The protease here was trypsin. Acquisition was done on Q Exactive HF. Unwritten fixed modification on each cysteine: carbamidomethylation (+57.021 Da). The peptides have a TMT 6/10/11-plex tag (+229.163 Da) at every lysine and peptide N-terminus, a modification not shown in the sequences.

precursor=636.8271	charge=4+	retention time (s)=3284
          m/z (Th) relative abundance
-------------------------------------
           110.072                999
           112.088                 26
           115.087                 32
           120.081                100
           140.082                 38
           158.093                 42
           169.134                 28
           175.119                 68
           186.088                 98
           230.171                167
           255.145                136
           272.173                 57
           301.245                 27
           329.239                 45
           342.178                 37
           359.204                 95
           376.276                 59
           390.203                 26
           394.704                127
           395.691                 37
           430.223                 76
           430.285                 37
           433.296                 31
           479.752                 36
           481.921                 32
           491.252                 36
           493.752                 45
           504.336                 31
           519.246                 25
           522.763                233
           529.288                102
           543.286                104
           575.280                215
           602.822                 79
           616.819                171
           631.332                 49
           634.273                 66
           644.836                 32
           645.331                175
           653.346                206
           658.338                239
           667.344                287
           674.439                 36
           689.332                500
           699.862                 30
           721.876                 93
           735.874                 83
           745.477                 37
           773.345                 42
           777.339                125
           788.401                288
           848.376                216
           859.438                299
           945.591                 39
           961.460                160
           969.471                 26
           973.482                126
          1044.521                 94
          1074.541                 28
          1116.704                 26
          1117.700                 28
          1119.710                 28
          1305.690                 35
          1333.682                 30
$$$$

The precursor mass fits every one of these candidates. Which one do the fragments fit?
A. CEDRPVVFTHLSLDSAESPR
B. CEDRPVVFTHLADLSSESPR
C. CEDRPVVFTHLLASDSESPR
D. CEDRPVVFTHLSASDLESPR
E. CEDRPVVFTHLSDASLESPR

C = CEDRPVVFTHLLASDSESPR. Count the b and y ions that match: 15 for A, 16 for B, 18 for C, 15 for D and 15 for E.

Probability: 0.99
Interpreted peaks: 110.072 -> imm(H), 112.088 -> imm(R-NH3), 120.081 -> imm(F), 158.093 -> y1-NH3, 175.119 -> y1, 230.171 -> intact tag, 255.145 -> y2-NH3, 272.173 -> y2, 342.178 -> y3-NH3, 359.204 -> y3, 390.203 -> b1, 395.691 -> b4^2, 491.252 -> a2, 493.752 -> b6^2, 519.246 -> b2, 543.286 -> b7^2, 575.280 -> y5, 616.819 -> b8^2, 634.273 -> b3, 658.338 -> b9-H2O^2, 667.344 -> b9^2, 735.874 -> b10^2, 773.345 -> b4-NH3, 777.339 -> y7, 848.376 -> y8, 961.460 -> y9, 969.471 -> b6-NH3, 1074.541 -> y10, 1305.690 -> a9, 1333.682 -> b9
Probably mixed in: VTVAGLAGK/2 at m/z 637.42, with 376.276 -> y1, 430.285 -> b2, 433.296 -> y2, 504.336 -> y3, 674.439 -> y5, 745.477 -> y6, 945.591 -> y8